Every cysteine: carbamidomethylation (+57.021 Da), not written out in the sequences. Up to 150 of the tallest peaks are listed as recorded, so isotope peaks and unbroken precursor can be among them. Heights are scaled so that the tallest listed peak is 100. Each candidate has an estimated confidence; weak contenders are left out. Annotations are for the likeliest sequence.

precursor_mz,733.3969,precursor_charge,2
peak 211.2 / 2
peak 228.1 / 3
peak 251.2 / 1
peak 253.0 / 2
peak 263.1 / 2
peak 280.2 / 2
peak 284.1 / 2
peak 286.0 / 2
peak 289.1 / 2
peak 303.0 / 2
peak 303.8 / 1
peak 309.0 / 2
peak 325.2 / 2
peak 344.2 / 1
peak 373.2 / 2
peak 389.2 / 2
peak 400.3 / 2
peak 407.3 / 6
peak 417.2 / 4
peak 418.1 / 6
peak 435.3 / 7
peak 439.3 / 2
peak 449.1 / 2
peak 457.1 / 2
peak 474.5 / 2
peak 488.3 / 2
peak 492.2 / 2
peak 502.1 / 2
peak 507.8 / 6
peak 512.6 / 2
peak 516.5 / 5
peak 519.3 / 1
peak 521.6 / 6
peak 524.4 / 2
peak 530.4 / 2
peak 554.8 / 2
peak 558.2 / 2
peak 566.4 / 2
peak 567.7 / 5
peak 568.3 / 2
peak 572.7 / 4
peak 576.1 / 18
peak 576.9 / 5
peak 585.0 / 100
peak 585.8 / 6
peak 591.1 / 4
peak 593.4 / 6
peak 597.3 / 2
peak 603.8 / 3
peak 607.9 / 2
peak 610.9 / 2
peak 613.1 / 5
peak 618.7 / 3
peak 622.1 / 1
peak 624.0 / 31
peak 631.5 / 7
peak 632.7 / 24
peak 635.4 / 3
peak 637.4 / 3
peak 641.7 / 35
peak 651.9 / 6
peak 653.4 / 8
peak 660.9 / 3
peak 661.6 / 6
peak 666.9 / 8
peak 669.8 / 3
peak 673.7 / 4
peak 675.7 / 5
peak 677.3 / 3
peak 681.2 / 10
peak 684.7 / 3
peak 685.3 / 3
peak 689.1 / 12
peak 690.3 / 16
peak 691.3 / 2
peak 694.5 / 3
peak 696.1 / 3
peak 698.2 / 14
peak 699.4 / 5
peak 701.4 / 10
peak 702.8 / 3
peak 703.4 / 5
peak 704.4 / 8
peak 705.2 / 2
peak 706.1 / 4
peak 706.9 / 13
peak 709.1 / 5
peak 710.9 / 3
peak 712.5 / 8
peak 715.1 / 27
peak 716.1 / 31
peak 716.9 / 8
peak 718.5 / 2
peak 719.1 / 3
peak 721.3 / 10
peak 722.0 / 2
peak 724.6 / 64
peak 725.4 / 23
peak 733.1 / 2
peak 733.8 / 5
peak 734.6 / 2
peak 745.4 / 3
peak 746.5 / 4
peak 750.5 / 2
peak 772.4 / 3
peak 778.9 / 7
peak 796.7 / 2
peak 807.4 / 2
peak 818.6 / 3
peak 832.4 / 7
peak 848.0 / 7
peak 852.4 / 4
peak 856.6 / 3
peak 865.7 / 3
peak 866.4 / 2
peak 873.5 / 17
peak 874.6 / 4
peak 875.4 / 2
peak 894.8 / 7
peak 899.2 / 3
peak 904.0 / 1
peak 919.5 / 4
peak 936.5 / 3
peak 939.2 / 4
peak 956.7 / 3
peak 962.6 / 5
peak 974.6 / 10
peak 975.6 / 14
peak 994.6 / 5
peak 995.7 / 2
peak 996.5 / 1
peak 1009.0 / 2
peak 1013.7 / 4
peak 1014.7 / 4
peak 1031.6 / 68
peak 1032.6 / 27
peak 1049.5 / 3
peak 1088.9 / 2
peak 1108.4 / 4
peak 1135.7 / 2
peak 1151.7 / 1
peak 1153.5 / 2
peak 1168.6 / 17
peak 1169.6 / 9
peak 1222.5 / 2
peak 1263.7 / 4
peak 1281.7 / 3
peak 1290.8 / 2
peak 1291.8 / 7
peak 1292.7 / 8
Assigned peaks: 530.4 y(4) | 631.5 y(5) | 745.4 y(6) | 873.5 y(7) | 974.6 y(8) | 1031.6 y(9) | 1168.6 y(10) | 585.0 y(10)^2+ | 1281.7 y(11) | 641.7 y(11)^2+ | 690.3 y(12)^2+ | 435.3 b(4) | 593.4 b(6) | 721.3 b(7) | 936.5 b(9) | 1049.5 b(10) | 1291.8 b(12) | 703.4 b(7)-18 | 704.4 b(7)-17 | 919.5 b(9)-17 | 407.3 a(4) | 724.6 prec-18^2+ | 874.6 y(7) M+1 | 1032.6 y(9) M+1 | 1169.6 y(10) M+1
Top hit: SPLHGTQNTINKR - secure
PTMs: none; Elemental formula: C61H104N22O20; Calculated mass: 1464.7797 Da; Precursor mass error: -0.3 ppm; Explained intensity: 43%; Cleavages seen: 11 of 12; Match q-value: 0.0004; Source protein: Avidin (AVD, P02701); Peptide ends: one end was not made by the enzyme; Order not shown by the fragments: N11-K12

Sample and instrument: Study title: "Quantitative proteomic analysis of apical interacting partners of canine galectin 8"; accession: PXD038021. Sample origin: Canis lupus familiaris. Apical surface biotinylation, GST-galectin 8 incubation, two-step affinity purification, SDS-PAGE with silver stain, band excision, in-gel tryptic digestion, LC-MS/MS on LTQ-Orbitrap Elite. Sample conditions: treatment: GST-galectin 8 pull-down; extract: apical biotinylation and two-step affinity purification. Peptides were generated by digestion with trypsin. How were the spectra acquired? On LTQ Orbitrap Elite, using CID. Fragment m/z values are accurate only to about 0.5.